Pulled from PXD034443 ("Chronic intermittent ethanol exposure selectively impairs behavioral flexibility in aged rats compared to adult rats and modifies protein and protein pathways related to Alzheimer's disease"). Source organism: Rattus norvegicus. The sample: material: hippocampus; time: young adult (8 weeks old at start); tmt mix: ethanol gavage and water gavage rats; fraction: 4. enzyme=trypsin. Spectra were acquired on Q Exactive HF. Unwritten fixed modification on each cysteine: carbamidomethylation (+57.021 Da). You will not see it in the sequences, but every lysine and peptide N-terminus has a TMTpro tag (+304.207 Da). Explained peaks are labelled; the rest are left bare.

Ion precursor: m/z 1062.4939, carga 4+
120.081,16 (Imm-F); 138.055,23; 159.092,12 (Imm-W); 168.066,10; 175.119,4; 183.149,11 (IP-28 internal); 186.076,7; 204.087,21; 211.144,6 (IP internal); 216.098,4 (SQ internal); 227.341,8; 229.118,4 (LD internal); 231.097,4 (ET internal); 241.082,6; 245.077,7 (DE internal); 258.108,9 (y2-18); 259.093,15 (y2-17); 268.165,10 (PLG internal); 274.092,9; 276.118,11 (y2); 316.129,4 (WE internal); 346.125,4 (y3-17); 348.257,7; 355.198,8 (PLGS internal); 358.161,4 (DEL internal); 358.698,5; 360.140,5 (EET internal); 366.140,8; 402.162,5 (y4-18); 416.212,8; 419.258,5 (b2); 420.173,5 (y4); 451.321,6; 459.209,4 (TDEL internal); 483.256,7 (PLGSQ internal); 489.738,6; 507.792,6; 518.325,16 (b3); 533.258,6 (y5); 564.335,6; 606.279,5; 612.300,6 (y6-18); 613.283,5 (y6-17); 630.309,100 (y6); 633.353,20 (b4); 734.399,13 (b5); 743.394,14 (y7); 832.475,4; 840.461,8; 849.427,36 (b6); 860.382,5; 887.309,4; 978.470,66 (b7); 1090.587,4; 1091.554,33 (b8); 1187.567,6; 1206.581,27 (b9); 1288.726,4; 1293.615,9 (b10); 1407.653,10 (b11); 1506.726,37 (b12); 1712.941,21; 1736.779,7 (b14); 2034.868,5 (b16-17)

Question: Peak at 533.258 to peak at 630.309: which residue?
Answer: Gap of 97.051 observed, consistent with residue mass 97.053 for proline (P).

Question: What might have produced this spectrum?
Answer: GGVDTDELDSNVDDWEEETIEFFVTEEVIPLGSQE
Confidence: 0.99

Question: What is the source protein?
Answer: Eukaryotic translation initiation factor 3 subunit B (Eif3b, Q4G061), residues 763 to 797.

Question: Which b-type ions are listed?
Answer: b2, b3, b4, b5, b6, b7, b8, b9, b10, b11, b12 and b14.

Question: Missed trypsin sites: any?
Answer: No missed sites.

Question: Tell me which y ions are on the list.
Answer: y2, y4, y5, y6 and y7.